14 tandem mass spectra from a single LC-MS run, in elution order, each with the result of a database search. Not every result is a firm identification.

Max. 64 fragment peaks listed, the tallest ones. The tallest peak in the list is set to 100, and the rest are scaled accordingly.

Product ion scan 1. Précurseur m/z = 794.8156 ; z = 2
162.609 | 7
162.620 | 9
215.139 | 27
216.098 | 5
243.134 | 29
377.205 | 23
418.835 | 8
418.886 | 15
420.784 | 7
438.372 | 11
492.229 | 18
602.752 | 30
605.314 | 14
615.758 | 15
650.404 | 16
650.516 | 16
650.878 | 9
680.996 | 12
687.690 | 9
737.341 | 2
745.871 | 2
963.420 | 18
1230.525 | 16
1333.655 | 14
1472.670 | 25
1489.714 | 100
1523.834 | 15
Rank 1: LETS[Phospho]DDDQIDTEK
Probability: 55%
Competing matches: LET[Phospho]SDDDQIDTEK, probability 35%
Assignments for the leading candidate:
ion	m/z
y3	377.21
y4	492.23
y5	605.31
y8	963.42
b2	243.13
a2	215.14

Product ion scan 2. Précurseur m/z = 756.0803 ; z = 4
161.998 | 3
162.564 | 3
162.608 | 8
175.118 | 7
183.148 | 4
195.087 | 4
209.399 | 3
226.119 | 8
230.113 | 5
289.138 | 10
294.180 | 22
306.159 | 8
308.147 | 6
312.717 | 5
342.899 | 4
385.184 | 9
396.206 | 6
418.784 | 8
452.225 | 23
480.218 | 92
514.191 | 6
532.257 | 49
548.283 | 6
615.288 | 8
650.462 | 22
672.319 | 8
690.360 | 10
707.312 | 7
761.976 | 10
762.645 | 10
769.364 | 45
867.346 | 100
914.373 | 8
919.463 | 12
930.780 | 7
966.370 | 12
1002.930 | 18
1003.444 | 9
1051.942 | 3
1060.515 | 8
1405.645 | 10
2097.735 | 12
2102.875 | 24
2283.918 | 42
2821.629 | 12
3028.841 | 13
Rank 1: HGDGIPLTQPQPSHGTLGGGSC[Carbamidomethyl]PGT[Phospho]PEMR
Probability: 90%
Error: -11.5 ppm
Explained intensity: 62%
Protein: Protein TANC2 isoform X1 (tanc2b, A0A6P6L3C3)
Position in protein: 445-473
Assignments:
ion	m/z
y1	175.12
y2	306.16
y4	532.26
y7	867.35
y8^2+	514.19
y20	2102.88
y20^2+	1051.94
b2	195.09
b5	480.22
b6^2+	289.14
b7	690.36
b8^2+	396.21
b9	919.46
y5-98	615.29
y5-98^2+	308.15
y6-98	672.32
y7-98	769.36
y7-98^2+	385.18
a5	452.23
internal-QP	226.12
internal-TQ	230.11

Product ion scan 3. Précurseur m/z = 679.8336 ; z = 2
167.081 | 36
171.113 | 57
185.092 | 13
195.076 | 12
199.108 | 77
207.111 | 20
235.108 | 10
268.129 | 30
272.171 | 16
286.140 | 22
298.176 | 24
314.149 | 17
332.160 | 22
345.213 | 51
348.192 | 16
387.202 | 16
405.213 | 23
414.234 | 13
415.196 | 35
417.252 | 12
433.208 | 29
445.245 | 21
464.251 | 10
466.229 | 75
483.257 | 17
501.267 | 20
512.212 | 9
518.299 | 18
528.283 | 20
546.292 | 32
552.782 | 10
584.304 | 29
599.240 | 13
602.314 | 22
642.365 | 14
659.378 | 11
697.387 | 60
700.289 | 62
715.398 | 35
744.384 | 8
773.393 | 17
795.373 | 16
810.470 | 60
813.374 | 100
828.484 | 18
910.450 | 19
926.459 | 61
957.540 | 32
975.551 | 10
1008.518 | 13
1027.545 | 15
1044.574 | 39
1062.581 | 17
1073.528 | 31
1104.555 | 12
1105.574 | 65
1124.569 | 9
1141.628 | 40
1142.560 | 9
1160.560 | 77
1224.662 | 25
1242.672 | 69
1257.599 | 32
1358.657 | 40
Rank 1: TPSFIITSS[Phospho]PTK
Probability: 95%
Error: -0.3 ppm
Explained intensity: 58%
Protein: Palmdelphin isoform X1 (palmdb, A0A6P6JF50)
Position in protein: 668-679
Cleavage: one end was not made by the enzyme
Assignments:
ion	m/z
y3	345.21
y4	512.21
y5	599.24
y6	700.29
y7	813.37
y8	926.46
y9	1073.53
y10	1160.56
b2	199.11
b3	286.14
b4	433.21
b5	546.29
b6	659.38
y4-98	414.23
y5-98	501.27
y6-98	602.31
y7-98	715.40
y8-98	828.48
y9-98	975.55
y10-98	1062.58
b3-18	268.13
b4-18	415.20
b5-18	528.28
a2	171.11
a4	405.21
a5	518.30
precursor	1358.66
internal-PS-18	167.08
internal-PS	185.09
internal-SF-28	207.11
internal-SF	235.11
internal-PSF-18	314.15
internal-PSF	332.16
internal-SFI	348.19
internal-PSFI	445.25

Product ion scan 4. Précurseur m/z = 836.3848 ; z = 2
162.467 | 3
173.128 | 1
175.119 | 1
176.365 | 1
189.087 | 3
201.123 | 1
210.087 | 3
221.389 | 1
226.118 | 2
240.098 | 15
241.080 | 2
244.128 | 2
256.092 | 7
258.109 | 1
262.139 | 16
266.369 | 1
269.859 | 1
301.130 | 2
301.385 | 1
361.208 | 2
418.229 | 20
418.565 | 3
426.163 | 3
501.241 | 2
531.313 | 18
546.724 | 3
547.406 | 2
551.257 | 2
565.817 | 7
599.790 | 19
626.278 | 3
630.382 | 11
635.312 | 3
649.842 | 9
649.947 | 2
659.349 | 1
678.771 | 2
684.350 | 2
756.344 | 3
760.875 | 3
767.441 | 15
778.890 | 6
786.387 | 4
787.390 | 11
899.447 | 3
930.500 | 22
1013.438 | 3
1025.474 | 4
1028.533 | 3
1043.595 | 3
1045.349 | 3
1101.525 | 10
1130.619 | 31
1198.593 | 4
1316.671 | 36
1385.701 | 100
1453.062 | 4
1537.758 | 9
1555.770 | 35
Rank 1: STS[Phospho]GESLYHVLGVDK
Probability: 90%
Competing matches: S[Phospho]TSGESLYHVLGVDK, probability 5%
Error: -0.1 ppm
Explained intensity: 64%
Cleavage: one end was not made by the enzyme
Assignments for the leading candidate:
ion	m/z
y2	262.14
y3	361.21
y4	418.23
y5	531.31
y6	630.38
y7	767.44
y8	930.50
y9	1043.60
y10	1130.62
y10^2+	565.82
y12	1316.67
b2	189.09
y2-18	244.13
y12-18^2+	649.84
y13-98	1385.70
b3-98	258.11
precursor-98^2+	787.39
internal-SL-28	173.13
internal-SL	201.12
internal-YH	301.13
internal-SLYH	501.24

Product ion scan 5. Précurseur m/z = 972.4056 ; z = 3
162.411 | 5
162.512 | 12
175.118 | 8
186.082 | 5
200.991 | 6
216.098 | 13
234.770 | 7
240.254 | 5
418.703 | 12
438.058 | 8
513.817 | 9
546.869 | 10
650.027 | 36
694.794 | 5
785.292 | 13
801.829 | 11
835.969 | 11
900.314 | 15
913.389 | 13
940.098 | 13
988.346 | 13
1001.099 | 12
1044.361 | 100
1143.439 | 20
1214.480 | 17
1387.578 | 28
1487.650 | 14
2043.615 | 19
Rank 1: SQPYDKYDEVDFDVAVGSN[Deamidated]GDC[Carbamidomethyl]YDR
Probability: 90%
Error: +2.5 ppm
Explained intensity: 48%
Assignments:
ion	m/z
y1	175.12
y6	785.29
y7	900.31
y9	1044.36
y10	1143.44
y11	1214.48
b2	216.10
b12	1487.65
b13^2+	801.83

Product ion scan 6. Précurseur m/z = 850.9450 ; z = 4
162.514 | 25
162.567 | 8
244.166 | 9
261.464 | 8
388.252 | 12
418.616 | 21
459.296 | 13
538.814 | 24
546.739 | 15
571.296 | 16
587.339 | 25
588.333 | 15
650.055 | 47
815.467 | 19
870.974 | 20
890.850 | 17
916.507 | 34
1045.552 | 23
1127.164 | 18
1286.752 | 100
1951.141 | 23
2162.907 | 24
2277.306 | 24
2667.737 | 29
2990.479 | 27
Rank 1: RKPEPIQLNPIPDGNAIN[Deamidated]GTGATETNLEALQK
Probability: 85%
Error: -3.7 ppm
Explained intensity: 48%
Protein: Dual specificity mitogen-activated protein kinase kinase 1 (map2k1, A0A6P6RCU0)
Position in protein: 5-36
Assignments:
ion	m/z
y3	388.25
y4	459.30
y5	588.33
y7	815.47
y8	916.51
y9	1045.55
b9^2+	538.81
b10^2+	587.34
b11	1286.75
b16^2+	870.97

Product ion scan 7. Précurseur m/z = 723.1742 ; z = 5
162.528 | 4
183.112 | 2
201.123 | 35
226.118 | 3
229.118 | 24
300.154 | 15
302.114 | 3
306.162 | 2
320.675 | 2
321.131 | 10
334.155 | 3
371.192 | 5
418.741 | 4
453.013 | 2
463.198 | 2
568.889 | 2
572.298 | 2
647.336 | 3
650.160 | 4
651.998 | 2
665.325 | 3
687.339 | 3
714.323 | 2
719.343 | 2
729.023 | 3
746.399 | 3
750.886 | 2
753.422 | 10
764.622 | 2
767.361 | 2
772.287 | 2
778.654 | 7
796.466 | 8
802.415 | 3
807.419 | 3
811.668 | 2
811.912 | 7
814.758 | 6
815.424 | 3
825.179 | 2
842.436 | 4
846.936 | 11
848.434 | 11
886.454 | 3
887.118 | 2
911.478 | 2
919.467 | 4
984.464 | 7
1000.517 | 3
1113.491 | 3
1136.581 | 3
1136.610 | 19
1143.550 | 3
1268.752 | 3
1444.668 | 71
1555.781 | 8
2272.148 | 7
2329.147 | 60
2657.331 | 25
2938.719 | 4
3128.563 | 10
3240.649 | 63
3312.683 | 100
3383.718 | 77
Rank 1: DLAALEDKVNTLGGEADRLQQTHPQN[Deamidated]ASQIHLK
Probability: 85%
Error: +0.2 ppm
Explained intensity: 61%
Protein: Spectrin alpha chain, non-erythrocytic 1 isoform X1 (sptan1, A0A6P6IX35)
Position in protein: 303-335
Assignments:
ion	m/z
y7	796.47
y8	911.48
y10	1136.61
y20	2272.15
y20^2+	1136.58
y21	2329.15
y22^3+	814.76
y23^3+	848.43
y24	2657.33
y24^3+	886.45
y25^3+	919.47
y27^3+	1000.52
y28	3128.56
y30	3312.68
y31	3383.72
b2	229.12
b3	300.15
b4	371.19
y14-17^2+	807.42
y28-18^2+	1555.78
a2	201.12
internal-PQ	226.12

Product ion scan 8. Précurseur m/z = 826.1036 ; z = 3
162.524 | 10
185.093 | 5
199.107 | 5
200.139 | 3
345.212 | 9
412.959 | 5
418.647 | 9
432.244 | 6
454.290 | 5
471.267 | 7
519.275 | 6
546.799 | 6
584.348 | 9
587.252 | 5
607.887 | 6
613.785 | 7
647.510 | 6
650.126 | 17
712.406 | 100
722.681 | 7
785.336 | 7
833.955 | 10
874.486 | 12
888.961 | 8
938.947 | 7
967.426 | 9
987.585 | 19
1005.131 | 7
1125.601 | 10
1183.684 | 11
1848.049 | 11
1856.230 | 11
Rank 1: RLSNLQPTSQS[Phospho]PVLEIISSPTK at M+1
Probability: 85%
Explained intensity: 56%
Protein: TP53-binding protein 1 (LOC113051360, A0A6P6KGP9)
Position in protein: 47-68
Assignments:
ion	m/z
y3	345.21
y4	432.24
y5	519.28
y8	874.49
y9	987.59
y11	1183.68
b4	471.27
b5	584.35
b6	712.41
b10	1125.60
internal-SP	185.09
internal-PT	199.11

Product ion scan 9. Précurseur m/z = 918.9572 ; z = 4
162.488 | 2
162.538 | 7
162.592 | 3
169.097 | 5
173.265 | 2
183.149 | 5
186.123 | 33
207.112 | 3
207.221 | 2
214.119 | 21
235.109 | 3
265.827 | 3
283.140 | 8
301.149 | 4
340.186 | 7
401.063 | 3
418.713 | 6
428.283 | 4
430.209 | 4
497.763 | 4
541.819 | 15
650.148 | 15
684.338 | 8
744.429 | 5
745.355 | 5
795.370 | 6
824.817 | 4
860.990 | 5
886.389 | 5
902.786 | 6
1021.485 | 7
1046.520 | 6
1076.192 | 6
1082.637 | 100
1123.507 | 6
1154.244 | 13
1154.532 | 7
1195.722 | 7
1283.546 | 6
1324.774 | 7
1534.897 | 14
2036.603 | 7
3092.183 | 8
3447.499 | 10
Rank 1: NVSFYGSTLLENDHSSSN[Deamidated]GQPLEIPGASRPGLVTK
Probability: 35%
Competing matches: NVSFYGSTLLENDHSSSNGQ[Deamidated]PLEIPGASRPGLVTK, probability 15%; NVSFYGSTLLEN[Deamidated]DHSSSNGQPLEIPGASRPGLVTK, probability 10%
Assignments for the leading candidate:
ion	m/z
y11	1082.64
y11^2+	541.82
y12	1195.72
y13	1324.77
y15	1534.90
b2	214.12
b3	301.15
b3-18	283.14
b4-18	430.21
a2	186.12
internal-SF-28	207.11
internal-SF	235.11
internal-PLE	340.19

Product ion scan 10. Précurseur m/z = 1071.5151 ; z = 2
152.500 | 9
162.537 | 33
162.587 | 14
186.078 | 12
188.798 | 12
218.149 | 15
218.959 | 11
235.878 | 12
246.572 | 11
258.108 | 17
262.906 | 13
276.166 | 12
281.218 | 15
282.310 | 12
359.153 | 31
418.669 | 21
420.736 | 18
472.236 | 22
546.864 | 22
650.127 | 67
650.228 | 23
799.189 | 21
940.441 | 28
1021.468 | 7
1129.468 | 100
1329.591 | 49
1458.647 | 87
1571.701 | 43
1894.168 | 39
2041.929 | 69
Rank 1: VTEQLIESINN[Deamidated]GDFEAYAK
Probability: 70%
Competing matches: VTEQLIESIN[Deamidated]NGDFEAYAK, probability 15%
Protein: calcium/calmodulin-dependent protein kinase (camk2d2, A0A6P6JKH2)
Position in protein: 428-446
Assignments for the leading candidate:
ion	m/z
y2	218.15
y10	1129.47
y12	1329.59
y13	1458.65
y14	1571.70
internal-TEQ	359.15
internal-TEQL	472.24

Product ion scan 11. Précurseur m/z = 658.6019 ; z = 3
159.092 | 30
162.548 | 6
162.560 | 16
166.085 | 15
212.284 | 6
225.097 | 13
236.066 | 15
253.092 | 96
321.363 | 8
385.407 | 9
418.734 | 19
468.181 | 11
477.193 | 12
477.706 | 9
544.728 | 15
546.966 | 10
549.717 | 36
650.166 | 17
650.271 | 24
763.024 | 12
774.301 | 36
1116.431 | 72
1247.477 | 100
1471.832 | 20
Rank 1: DHPESYHSYMWNNFF
Probability: 90%
Error: -0.0 ppm
Explained intensity: 69%
Cleavage: one end was not made by the enzyme
Assignments:
ion	m/z
y1	166.09
b2	253.09
b8^2+	477.19
b9	1116.43
b10	1247.48
b12^2+	774.30
b8-18^2+	468.18
b9-18^2+	549.72
a2	225.10
imm. W	159.09

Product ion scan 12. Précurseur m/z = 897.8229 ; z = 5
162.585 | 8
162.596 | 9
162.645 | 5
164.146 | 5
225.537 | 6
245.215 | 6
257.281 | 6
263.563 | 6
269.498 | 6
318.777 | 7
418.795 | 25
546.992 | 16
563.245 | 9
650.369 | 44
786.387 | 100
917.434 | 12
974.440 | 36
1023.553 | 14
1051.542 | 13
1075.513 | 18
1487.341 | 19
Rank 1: DRDKERPEISPPSDFEHTIHVGFDAVTGEFTGMPEQWAR at M+1
Probability: 60%
Assignments:
ion	m/z
y6	786.39
y7	917.43
y8	974.44
y9	1075.51

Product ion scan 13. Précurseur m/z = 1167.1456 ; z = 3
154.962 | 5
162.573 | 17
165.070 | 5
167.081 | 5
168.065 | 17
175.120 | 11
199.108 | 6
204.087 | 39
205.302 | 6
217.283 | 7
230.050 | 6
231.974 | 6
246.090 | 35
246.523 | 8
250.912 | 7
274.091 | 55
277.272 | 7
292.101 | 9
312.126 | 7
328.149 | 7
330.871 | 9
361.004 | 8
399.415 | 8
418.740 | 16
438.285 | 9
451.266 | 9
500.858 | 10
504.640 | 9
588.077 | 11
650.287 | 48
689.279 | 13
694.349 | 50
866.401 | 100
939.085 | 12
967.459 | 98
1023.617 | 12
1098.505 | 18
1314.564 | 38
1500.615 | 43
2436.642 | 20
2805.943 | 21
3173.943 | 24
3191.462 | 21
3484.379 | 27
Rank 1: LN[Deamidated]VPET[Phospho]M[Oxidation]TEVLDVSDEEGEDTMTGDGGEYLR at M+1
Probability: 75%
Competing matches: LNVPET[Phospho]M[Oxidation]TEVLDVSDEEGEDTMTGDGGEYLR at M+2, probability 5%; LNVPETM[Oxidation]T[Phospho]EVLDVSDEEGEDTMTGDGGEYLR at M+2, probability 5%
Protein: Ankyrin-2 isoform X5 (LOC113044307, A0A6P6JJP0)
Position in protein: 849-879
Assignments for the leading candidate:
ion	m/z
y1	175.12
y3	451.27
y6	694.35
y8	866.40
y9	967.46
y10	1098.51
y12	1314.56
y14	1500.62

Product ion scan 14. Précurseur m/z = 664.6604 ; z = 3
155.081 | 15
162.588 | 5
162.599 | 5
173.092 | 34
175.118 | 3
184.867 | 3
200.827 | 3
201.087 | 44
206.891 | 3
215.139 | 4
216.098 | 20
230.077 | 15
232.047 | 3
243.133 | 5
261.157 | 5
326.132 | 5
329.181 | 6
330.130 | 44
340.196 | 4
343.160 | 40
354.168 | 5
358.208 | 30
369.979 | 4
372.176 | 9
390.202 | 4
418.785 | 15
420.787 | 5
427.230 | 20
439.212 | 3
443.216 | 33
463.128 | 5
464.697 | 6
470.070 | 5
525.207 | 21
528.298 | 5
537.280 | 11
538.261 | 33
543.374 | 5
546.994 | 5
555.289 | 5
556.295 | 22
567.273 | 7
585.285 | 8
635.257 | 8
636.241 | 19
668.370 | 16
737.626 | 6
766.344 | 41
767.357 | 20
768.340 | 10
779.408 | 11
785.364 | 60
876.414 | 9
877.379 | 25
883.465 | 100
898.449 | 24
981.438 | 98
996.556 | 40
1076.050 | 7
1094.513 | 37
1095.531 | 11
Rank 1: AEELINDLLSQIQS[Phospho]PNK
Probability: 70%
Competing matches: AEELINDILSQIQS[Phospho]PNK, probability 30%
Assignments for the leading candidate:
ion	m/z
y2	261.16
y3	358.21
y4	525.21
y6	766.34
y8	981.44
y9	1094.51
b2	201.09
b3	330.13
b4	443.22
b5	556.30
b7	785.36
b8	898.45
y3-18	340.20
y4-98	427.23
y5-98	555.29
y5-18	635.26
y5-17	636.24
y6-98	668.37
y7-17	877.38
y8-98	883.47
y9-98	996.56
b7-18	767.36
b7-17	768.34
a2	173.09
internal-EL-28	215.14
internal-SQ	216.10
internal-ND	230.08
internal-EL	243.13
internal-LSQ	329.18
internal-IND	343.16
internal-EEL-18	354.17
internal-EEL	372.18

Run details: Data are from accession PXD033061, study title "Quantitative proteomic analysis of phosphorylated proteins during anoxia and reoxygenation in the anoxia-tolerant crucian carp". This sample is of Carassius carassius origin. The study asks how protein phosphorylation in the brain and liver of the anoxia-tolerant crucian carp changes during anoxia and reoxygenation. Fish were kept 5 days in normoxia, 5 days in anoxia, or 5 days in anoxia followed by 1 day of reoxygenation, and phosphopeptides were quantified label-free. This deposit holds only brain runs. Experimental condition: material: brain; extract: phosphopeptides (TiO2 enrichment). Protease for the digest: trypsin. MS instrument: Q Exactive.